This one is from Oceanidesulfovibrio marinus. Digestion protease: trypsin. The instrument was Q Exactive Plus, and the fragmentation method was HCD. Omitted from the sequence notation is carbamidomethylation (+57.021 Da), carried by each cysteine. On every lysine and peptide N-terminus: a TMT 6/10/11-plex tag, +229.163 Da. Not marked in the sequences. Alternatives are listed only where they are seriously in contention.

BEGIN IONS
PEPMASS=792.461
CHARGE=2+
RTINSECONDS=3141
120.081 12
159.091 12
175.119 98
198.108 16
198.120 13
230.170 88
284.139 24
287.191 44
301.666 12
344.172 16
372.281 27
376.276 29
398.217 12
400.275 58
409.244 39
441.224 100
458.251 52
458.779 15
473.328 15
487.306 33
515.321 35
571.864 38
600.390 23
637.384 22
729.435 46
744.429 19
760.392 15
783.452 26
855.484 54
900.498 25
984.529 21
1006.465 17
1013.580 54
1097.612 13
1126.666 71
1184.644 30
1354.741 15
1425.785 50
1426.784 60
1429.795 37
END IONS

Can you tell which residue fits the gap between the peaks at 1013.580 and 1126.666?
The two peaks differ by 113.086; this matches leucine or isoleucine (L/I), residue mass 113.084.

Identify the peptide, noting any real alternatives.
GLSLEGGGLLPWR [0.99]

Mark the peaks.
159.091: W immonium, 175.119: y1, 230.170: tag ion, 284.139: int(PW), 287.191: b1, 344.172: y2-NH3, 372.281: a2, 400.275: b2, 441.224: y3-NH3, 458.251: y3, 487.306: b3, 600.390: b4, 729.435: b5, 783.452: prec-H2O++, 855.484: y8, 900.498: b8, 984.529: y9, 1013.580: b9, 1097.612: y10, 1126.666: b10, 1184.644: y11

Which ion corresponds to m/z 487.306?
At m/z 487.306: b3, corresponding to the first 3 residues (GLS), charge 1+.